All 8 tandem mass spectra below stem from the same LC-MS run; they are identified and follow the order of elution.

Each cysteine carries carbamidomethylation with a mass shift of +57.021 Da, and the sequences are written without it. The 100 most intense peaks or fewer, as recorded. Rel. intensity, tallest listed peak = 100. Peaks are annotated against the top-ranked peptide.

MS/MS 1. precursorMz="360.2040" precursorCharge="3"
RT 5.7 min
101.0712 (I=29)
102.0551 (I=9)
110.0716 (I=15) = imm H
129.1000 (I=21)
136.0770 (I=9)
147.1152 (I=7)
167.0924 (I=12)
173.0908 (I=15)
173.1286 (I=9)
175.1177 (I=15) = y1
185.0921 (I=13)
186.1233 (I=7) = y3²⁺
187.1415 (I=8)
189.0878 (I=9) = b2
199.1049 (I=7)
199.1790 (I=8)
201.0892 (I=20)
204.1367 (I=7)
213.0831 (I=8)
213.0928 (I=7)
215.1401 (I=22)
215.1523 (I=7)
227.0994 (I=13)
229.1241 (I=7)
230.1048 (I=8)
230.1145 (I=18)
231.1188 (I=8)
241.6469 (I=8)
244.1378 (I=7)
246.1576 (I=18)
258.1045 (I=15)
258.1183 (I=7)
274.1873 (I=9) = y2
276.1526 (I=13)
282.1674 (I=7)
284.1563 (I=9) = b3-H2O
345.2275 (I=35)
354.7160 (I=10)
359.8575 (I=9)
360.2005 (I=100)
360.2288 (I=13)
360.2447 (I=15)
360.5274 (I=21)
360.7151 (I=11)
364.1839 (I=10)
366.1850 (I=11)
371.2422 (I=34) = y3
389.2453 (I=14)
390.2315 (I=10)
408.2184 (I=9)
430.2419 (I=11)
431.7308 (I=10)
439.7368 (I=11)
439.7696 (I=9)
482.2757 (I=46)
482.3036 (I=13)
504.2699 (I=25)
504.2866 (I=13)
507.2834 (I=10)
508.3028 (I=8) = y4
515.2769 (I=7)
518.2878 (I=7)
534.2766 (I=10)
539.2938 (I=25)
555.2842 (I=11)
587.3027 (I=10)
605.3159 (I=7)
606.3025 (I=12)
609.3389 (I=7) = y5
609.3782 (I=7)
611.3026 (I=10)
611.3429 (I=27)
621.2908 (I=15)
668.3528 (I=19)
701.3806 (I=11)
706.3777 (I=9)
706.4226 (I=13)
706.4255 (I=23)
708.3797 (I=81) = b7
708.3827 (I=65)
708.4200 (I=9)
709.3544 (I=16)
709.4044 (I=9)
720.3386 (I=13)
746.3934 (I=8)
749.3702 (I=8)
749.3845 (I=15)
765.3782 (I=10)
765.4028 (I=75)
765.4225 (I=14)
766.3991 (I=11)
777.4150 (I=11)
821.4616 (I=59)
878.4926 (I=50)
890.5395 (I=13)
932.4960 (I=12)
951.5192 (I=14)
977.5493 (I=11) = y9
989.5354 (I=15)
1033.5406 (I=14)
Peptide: TSLAPTHPVR
How sure: 0.90

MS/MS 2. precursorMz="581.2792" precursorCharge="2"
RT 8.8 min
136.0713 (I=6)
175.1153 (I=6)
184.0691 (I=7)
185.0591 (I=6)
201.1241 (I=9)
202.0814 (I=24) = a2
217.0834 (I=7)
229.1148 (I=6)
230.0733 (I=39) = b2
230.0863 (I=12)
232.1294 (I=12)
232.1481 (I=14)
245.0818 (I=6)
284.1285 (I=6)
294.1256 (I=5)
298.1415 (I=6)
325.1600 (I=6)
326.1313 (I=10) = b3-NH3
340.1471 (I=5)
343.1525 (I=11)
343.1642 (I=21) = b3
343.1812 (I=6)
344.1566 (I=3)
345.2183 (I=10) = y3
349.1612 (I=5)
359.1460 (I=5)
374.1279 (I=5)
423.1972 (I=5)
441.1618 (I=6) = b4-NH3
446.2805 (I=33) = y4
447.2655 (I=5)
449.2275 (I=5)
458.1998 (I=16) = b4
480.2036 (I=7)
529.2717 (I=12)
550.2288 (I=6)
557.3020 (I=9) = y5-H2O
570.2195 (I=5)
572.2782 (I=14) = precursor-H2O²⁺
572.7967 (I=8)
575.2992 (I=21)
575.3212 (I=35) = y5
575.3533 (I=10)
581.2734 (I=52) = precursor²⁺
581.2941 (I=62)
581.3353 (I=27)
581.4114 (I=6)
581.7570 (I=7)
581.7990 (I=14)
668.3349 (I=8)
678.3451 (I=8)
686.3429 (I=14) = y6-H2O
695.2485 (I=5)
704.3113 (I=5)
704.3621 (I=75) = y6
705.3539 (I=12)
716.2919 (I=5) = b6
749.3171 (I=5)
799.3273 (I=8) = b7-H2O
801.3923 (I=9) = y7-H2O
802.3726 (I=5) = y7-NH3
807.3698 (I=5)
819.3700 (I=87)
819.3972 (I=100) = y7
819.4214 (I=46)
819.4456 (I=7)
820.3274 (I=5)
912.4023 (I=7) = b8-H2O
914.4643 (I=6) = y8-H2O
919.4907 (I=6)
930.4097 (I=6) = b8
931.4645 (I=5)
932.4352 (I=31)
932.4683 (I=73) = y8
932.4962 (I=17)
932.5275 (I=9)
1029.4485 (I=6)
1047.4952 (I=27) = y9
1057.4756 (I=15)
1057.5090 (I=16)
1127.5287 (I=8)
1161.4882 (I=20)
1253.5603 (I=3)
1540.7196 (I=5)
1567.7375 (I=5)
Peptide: NDLDEETLGR
How sure: 0.99

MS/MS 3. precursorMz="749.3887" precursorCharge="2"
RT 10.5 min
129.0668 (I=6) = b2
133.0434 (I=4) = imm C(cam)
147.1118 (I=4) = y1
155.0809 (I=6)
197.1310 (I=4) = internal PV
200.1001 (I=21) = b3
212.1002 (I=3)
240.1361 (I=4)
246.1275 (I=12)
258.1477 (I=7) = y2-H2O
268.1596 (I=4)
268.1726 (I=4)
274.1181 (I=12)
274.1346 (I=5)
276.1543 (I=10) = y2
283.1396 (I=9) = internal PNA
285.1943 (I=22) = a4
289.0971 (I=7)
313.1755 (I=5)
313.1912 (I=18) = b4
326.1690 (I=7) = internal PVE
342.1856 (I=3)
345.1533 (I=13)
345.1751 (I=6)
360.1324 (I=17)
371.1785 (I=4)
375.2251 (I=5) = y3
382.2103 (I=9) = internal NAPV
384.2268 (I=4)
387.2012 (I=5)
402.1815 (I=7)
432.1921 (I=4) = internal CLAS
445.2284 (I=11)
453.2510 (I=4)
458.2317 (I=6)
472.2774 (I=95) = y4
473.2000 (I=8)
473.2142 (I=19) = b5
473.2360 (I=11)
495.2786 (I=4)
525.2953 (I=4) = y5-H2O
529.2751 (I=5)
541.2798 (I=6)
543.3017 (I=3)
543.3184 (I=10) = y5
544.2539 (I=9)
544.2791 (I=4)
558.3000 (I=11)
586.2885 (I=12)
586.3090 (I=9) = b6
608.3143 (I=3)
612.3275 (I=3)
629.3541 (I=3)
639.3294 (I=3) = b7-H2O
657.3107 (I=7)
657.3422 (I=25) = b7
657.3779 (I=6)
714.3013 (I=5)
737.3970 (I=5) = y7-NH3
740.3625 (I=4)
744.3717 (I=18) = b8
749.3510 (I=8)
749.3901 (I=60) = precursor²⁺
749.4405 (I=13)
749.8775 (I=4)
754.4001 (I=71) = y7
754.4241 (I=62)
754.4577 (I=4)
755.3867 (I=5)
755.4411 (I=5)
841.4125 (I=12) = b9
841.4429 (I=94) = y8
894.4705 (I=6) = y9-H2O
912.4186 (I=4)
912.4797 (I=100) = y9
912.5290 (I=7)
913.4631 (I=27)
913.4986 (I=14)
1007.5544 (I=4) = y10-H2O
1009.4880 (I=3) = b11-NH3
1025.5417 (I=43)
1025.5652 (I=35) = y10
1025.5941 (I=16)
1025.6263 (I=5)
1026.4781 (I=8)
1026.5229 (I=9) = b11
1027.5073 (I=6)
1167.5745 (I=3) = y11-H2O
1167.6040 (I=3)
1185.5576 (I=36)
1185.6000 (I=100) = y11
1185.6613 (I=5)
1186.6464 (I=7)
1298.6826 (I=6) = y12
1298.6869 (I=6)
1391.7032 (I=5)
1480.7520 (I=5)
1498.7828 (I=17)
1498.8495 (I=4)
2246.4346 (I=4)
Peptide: GAAICLASPNAPVEK
How sure: 0.99

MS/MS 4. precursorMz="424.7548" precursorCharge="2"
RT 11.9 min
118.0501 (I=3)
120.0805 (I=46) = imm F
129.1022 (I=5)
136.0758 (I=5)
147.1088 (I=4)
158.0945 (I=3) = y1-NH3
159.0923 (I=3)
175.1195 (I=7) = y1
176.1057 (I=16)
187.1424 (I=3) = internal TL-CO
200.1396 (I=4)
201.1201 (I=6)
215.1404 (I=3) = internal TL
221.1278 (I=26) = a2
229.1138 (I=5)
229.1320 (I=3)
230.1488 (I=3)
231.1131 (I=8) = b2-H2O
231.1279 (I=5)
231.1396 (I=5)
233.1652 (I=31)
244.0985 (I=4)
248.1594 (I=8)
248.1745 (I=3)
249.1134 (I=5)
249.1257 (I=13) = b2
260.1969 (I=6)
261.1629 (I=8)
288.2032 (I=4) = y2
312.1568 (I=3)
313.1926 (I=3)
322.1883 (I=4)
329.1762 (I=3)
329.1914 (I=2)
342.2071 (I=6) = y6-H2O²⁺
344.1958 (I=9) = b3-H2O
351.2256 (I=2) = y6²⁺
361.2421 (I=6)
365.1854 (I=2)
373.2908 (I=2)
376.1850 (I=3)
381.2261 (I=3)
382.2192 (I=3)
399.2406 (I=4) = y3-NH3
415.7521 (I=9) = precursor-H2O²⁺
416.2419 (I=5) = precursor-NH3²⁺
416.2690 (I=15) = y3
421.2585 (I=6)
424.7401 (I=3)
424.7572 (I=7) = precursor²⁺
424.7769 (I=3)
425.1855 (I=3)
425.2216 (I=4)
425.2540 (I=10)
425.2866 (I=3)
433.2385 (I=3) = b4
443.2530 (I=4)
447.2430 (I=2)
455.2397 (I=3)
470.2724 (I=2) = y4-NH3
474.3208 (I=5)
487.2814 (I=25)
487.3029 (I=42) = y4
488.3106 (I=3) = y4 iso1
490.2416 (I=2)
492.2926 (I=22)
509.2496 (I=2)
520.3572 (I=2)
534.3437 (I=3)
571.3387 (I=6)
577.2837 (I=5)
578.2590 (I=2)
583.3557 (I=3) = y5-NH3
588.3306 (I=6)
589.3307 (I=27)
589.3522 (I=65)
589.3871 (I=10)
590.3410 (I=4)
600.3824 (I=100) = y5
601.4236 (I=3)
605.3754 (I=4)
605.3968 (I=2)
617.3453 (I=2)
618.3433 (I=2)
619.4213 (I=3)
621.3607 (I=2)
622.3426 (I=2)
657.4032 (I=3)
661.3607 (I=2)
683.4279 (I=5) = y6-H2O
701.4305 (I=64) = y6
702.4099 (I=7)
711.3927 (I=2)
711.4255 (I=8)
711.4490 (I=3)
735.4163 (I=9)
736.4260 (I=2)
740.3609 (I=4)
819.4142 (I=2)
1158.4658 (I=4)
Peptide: FTLAQLR
How sure: 0.99

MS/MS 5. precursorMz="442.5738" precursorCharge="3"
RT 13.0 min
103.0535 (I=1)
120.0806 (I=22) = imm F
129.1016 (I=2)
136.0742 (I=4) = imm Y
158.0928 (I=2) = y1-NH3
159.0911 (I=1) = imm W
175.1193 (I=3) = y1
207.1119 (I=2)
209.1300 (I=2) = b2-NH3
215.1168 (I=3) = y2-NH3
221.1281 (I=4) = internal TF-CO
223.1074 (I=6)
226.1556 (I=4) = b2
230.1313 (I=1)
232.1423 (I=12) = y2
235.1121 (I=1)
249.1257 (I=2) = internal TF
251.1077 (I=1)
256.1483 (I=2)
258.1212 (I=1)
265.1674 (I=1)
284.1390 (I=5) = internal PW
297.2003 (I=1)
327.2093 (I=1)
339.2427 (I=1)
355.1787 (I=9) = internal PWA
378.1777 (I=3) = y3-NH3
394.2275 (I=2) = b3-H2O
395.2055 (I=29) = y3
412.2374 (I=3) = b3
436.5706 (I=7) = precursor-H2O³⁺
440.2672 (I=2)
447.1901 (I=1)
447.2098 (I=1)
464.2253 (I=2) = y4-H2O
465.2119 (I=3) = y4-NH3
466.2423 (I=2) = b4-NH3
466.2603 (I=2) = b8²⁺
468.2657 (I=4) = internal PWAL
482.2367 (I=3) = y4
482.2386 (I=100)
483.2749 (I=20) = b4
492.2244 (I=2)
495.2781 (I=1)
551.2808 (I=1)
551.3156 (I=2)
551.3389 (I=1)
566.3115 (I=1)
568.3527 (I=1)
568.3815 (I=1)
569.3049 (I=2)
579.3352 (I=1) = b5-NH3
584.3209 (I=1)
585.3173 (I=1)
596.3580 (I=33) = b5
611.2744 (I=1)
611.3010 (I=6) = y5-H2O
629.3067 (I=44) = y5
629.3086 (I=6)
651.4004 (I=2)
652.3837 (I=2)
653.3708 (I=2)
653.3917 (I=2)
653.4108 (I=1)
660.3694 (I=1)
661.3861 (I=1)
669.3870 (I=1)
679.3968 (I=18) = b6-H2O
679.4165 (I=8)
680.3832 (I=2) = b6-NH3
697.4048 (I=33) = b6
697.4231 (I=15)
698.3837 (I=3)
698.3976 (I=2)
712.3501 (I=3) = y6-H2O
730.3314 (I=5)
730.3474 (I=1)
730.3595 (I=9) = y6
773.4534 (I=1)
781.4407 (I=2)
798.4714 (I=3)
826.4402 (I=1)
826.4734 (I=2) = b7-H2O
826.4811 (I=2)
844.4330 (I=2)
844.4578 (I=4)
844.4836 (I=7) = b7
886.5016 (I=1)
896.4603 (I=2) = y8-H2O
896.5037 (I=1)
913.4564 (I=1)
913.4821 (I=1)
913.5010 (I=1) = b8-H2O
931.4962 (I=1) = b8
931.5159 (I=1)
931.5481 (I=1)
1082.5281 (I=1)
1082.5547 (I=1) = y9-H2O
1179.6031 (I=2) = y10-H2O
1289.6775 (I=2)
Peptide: KPWALTFSYGR
How sure: 0.99

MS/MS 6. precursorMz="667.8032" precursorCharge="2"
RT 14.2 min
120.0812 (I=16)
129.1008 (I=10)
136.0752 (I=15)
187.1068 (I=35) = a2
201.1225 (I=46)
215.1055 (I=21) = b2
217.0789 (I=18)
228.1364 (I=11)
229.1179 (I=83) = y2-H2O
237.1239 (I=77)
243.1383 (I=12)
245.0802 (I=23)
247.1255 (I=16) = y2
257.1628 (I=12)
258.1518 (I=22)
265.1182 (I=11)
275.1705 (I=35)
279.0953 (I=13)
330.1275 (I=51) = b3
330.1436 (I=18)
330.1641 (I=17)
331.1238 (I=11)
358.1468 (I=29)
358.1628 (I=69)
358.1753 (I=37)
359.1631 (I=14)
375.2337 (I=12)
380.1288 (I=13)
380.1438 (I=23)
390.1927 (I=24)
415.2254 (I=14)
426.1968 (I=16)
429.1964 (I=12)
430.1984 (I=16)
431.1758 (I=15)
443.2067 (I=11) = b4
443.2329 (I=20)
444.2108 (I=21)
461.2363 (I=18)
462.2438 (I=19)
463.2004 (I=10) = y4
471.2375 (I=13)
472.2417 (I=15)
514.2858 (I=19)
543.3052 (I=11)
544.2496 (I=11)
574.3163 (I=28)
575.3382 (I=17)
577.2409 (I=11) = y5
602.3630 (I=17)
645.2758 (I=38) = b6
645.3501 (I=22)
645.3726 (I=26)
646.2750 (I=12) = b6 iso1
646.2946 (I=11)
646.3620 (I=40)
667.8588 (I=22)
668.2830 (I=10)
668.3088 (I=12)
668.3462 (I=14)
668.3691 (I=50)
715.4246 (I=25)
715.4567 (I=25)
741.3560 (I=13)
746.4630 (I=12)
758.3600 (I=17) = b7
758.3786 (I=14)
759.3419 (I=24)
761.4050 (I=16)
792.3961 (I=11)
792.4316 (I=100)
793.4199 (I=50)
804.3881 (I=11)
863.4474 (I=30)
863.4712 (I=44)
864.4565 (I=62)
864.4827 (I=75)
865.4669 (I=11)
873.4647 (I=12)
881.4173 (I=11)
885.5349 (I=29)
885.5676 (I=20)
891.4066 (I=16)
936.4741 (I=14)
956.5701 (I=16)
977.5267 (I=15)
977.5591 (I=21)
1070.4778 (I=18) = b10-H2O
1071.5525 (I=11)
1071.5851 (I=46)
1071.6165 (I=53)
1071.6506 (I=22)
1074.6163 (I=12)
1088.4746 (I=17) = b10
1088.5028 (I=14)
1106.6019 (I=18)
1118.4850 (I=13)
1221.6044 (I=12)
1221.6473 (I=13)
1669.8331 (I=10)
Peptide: DVDISDINTDLD
How sure: 0.90
Another precursor seems to contribute: LDEIAFALADQK [z=2] - 275.1705 y2 | 390.1927 y3 | 461.2363 y4 | 574.3163 y5 | 645.3501 y6 | 873.4647 b8

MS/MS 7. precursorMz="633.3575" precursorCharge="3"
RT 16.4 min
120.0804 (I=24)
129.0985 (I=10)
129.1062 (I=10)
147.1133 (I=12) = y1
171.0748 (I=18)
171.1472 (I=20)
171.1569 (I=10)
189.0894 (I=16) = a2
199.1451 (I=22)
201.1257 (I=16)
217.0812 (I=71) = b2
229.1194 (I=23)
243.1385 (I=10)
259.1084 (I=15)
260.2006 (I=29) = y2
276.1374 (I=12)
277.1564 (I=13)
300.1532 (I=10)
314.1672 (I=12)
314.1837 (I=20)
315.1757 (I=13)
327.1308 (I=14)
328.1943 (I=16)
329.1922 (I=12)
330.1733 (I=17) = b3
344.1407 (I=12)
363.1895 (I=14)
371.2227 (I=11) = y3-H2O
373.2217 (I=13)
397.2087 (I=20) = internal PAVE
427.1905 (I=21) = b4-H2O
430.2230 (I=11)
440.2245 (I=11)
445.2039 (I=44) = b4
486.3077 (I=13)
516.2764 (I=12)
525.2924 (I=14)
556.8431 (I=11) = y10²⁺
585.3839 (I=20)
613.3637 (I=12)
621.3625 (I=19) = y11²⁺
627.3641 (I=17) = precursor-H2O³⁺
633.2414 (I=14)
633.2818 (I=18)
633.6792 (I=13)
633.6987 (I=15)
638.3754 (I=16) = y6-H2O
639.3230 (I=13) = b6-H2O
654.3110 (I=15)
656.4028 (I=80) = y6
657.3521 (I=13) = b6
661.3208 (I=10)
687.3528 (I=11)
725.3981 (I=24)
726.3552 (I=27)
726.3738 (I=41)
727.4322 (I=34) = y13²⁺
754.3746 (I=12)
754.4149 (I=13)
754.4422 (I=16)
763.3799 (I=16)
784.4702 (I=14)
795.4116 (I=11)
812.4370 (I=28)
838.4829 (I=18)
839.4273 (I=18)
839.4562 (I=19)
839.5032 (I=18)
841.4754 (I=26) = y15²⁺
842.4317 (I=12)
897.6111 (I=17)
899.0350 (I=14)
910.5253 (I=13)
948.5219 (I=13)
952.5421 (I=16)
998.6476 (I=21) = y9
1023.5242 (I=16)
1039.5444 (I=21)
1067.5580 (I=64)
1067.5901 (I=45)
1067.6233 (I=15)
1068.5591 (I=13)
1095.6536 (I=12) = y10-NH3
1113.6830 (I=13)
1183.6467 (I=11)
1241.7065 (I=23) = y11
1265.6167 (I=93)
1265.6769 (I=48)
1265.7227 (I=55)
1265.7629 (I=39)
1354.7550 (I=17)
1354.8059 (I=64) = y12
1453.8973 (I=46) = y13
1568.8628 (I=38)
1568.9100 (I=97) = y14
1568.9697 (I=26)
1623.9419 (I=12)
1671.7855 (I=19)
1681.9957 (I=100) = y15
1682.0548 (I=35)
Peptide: TDLDVIENTIKPAVEIK
How sure: 0.99

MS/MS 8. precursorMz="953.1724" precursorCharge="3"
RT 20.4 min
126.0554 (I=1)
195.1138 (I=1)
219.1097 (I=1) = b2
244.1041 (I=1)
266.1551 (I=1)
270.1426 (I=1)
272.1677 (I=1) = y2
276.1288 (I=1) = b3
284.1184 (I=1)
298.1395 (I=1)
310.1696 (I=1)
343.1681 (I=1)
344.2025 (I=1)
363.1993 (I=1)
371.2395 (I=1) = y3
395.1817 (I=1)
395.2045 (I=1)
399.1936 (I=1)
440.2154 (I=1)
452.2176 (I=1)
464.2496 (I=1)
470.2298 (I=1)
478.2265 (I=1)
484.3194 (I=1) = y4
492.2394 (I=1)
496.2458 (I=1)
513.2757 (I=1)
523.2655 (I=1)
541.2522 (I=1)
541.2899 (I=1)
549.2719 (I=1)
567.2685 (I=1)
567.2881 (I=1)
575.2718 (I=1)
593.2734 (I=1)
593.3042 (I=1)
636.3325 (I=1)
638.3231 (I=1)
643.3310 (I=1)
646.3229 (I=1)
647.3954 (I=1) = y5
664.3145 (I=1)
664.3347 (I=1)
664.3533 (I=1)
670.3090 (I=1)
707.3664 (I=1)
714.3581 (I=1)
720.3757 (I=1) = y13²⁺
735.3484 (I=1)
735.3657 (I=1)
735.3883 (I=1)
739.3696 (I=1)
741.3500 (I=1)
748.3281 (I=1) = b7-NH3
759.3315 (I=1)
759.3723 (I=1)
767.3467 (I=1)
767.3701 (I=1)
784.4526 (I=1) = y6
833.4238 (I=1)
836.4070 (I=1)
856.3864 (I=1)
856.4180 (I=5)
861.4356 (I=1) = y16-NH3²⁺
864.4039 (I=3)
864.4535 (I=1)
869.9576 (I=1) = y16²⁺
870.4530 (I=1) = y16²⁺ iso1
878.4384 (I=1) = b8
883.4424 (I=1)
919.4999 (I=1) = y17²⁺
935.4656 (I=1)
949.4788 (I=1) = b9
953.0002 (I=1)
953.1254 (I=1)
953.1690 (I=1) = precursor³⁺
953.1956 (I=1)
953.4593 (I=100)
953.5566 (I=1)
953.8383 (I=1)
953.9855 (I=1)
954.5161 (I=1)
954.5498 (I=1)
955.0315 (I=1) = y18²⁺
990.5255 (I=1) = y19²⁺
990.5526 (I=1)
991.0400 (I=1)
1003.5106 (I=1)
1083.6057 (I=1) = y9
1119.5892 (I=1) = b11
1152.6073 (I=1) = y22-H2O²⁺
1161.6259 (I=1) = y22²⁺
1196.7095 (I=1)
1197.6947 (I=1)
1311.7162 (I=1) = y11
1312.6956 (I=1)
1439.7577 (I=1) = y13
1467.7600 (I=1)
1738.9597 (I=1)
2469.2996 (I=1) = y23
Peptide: FAGLFDNIAAVPTTGADLEGIHYIVPR
How sure: 0.99

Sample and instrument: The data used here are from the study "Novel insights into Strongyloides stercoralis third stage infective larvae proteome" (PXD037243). In terms of species, the sample is from Strongyloides stercoralis. Conditions of this sample: material: infective third-stage larvae (iL3); time: 3 days agar plate culture; extract: RapiGest SF in TEAB lysate, tryptic digest. Peptides were produced with trypsin as the protease. Instrument of acquisition: TripleTOF 5600.